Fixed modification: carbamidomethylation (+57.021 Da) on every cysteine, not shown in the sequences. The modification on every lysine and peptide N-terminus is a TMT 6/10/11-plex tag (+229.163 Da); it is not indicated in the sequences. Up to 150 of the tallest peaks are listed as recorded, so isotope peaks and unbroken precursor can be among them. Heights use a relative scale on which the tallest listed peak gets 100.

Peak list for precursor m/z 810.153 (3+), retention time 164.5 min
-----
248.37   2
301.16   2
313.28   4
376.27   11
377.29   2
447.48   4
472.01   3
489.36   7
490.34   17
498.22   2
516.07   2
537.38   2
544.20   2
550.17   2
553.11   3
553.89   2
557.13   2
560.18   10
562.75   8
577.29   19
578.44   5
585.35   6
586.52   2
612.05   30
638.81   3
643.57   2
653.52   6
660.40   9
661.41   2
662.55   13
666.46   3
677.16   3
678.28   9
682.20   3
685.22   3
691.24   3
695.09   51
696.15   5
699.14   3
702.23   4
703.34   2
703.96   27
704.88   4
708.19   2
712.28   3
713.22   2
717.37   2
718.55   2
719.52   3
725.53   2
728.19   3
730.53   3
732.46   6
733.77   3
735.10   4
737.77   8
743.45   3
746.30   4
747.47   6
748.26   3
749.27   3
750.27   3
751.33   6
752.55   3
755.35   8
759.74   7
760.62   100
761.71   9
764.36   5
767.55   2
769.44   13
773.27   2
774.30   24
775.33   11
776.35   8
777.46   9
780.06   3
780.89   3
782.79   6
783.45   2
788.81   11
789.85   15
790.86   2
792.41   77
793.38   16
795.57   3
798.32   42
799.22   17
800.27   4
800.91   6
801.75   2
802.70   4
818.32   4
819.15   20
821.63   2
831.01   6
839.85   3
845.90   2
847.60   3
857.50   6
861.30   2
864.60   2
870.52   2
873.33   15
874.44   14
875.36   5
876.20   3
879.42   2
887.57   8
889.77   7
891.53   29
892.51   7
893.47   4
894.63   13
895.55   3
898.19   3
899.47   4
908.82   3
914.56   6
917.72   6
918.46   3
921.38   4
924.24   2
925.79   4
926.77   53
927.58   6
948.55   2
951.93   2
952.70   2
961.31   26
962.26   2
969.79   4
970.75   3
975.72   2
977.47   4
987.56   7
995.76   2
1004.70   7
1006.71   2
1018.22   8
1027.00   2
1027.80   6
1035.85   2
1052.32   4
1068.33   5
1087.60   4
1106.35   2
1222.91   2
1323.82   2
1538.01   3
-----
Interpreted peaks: [(376.27, "y(1)"), (490.34, "y(2)"), (577.29, "y(3)"), (678.28, "y(4)"), (792.41, "y(5)"), (891.53, "y(6)"), (1004.70, "y(7)"), (717.37, "y(11)²⁺"), (585.35, "b(3)"), (795.57, "b(5)"), (894.63, "b(6)"), (612.05, "b(9)²⁺"), (1323.82, "b(10)"), (662.55, "b(10)²⁺"), (1538.01, "b(12)"), (769.44, "b(12)²⁺"), (819.15, "b(13)²⁺"), (926.77, "b(15)²⁺"), (660.40, "y(4)-H2O"), (1087.60, "y(8)-H2O"), (777.46, "b(5)-H2O"), (703.96, "b(11)-H2O²⁺"), (760.62, "b(12)-H2O²⁺"), (961.31, "b(16)-H2O²⁺"), (377.29, "y(1) M+1"), (578.44, "y(3) M+1"), (586.52, "b(3) M+1"), (793.38, "y(5) M+1"), (892.51, "y(6) M+1"), (895.55, "b(6) M+1")]
ID: LLEPLVTQVTTLVNTSNK
Reliability: 0.95
PTMs: only the fixed ones | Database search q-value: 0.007 | Organism: Homo sapiens | Precursor neutral mass: 2427.437 Da | Order not fixed by the main ion series: L1-E3, P4-L5, Q8-V9

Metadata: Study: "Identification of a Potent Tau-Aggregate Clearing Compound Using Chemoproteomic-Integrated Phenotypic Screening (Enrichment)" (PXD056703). Sample from Homo sapiens. Sample details: strain: SH-SY5Y; material: cell lysate; extract: streptavidin enrichment of probe-labelled proteins. Proteolysis was carried out with trypsin. Instrument = Orbitrap Fusion Lumos; fragmentation = CID. MS2 resolution: low (0.5 m/z tolerance).